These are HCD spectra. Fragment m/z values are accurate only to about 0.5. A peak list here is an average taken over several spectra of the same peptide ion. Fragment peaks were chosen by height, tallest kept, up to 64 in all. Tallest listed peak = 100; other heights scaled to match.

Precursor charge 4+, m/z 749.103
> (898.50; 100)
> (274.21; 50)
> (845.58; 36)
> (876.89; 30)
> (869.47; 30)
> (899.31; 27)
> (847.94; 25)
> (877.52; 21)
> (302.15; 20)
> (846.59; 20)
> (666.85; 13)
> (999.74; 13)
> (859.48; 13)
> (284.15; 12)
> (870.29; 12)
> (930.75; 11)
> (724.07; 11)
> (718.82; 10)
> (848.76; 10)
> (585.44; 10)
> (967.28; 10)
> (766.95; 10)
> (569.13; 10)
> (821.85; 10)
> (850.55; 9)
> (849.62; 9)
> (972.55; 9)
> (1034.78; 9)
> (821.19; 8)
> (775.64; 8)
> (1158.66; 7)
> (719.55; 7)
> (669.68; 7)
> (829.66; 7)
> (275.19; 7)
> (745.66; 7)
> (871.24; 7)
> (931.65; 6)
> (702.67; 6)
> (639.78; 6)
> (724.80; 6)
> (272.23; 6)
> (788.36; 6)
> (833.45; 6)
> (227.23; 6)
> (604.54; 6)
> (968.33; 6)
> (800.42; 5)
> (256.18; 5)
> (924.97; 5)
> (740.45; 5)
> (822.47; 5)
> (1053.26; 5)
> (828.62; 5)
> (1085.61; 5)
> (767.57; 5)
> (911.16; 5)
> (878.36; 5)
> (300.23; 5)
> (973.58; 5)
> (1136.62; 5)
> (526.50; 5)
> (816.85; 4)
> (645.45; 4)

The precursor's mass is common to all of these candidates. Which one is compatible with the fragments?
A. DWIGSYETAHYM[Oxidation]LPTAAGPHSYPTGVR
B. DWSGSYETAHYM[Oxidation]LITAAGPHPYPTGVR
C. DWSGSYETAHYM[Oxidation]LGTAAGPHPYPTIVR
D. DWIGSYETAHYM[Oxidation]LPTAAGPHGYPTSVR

C
The b and y ion matches total 6 for A, 15 for B, 19 for C and 5 for D.

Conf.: confident, 99%
Peak identities: 256.18 = y2-18, 274.21 = y2, 284.15 = b2-18, 302.15 = b2, 569.13 = y10^2, 585.44 = y5, 604.54 = y11^2, 718.82 = y14^2, 724.07 = y20^3, 775.64 = y15^2, 821.19 = y22^3, 845.58 = y7, 846.59 = y7 M+1, 869.47 = y24^3, 898.50 = y25^3, 930.75 = y17^2, 1034.78 = y19^2, 1136.62 = y10